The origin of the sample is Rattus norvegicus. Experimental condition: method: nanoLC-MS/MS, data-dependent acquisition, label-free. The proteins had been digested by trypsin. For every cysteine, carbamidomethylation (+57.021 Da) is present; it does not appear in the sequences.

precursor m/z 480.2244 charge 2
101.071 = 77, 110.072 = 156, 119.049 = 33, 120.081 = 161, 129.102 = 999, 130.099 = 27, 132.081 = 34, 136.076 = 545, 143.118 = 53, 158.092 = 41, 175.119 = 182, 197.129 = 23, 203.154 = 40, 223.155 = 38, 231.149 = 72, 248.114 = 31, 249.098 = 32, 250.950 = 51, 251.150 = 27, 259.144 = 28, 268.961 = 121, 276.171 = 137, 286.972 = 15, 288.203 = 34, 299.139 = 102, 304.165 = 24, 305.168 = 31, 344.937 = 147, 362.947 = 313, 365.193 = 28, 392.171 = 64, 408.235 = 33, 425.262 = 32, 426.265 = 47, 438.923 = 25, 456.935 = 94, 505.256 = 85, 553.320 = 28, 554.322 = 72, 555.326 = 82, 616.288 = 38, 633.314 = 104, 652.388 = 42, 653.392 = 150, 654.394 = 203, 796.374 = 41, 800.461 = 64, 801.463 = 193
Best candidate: YYQLGCR [90%]
Modifications: only the fixed ones; Molecular formula: C42H62N12O12S; Precursor error: +1.2 ppm; Matched intensity: 26%; Backbone bonds with an ion: 5 of 6; Source protein: Dipeptidyl peptidase 4 (Dpp4, P14740); Location: 468-474; Order not fixed by the main ion series: G5-C6
What each peak is: 101.07 immonium Q | 136.08 immonium Y | 158.09 y1-NH3 | 175.12 y1 | 299.14 a2 | 392.17 y3 | 505.26 y4 | 616.29 y5-NH3 | 633.31 y5 | 796.37 y6